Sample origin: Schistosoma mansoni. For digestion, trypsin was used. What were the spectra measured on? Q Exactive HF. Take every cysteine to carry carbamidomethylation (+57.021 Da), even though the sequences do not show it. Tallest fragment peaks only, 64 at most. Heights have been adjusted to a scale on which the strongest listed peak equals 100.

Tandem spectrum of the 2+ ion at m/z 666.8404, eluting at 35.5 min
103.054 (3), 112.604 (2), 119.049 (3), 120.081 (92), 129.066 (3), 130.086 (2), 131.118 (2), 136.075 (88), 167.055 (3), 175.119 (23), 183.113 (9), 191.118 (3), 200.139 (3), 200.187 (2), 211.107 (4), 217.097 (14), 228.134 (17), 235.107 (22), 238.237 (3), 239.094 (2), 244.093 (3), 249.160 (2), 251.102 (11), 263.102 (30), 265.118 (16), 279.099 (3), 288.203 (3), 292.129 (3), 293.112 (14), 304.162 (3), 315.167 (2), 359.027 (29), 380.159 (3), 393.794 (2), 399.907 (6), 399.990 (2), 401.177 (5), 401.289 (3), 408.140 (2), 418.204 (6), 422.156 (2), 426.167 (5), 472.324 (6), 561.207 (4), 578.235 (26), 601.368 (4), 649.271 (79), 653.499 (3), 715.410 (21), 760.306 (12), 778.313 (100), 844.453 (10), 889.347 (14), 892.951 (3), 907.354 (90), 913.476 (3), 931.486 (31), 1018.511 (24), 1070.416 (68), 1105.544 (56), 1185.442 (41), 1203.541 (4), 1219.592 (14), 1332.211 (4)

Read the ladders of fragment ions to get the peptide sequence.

The precursor at m/z 666.8404 with charge 2+ has a neutral mass of 1331.666 Da.

Starting from water plus a proton (19.018), the y series reads from the C-terminus:
y1 175.119: +156.101 = R
y2 288.203: +113.084 = L/I
y3 401.289: +113.086 = L/I
y4 472.324: +71.035 = A
y5 601.368: +129.044 = E
y6 715.410: +114.042 = N
y7 844.453: +129.043 = E
y8 931.486: +87.033 = S
y9 1018.511: +87.025 = S
y10 1105.544: +87.033 = S
y11 1219.592: +114.048 = N
Step from the final y ion to the whole peptide (MH+): 113.08 = L/I

In the b series, reading runs from the N-terminus and begins at a proton (1.007):
b2 228.134: +227.127 = maybe A + R, or L/I + N, or Q + V; order not shown
b3 315.167: +87.033 = S

The spectrum matches LNSSSENEALLR, whose calculated mass is 1331.668 Da. The steps do not tell L from I, so the letters chosen there are not shown by the ladders.

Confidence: almost certain
Ion assignments: y(1) at 175.119; a(2) at 200.139; b(2)-NH3 at 211.107; b(2) at 228.134; y(2) at 288.203; b(3) at 315.167; y(3) at 401.289; y(4) at 472.324; y(5) at 601.368; y(6) at 715.410; y(7) at 844.453; y(8)-H2O at 913.476; y(8) at 931.486; y(9) at 1018.511; y(10) at 1105.544; y(11) at 1219.592
Probable second peptide in the scan: FDYEEACNER [z=2] - b(2) at 263.102; y(2) at 304.162; y(3) at 418.204; b(3) at 426.167; y(4) at 578.235; y(5) at 649.271; y(6) at 778.313; y(7) at 907.354; y(8) at 1070.416; y(9) at 1185.442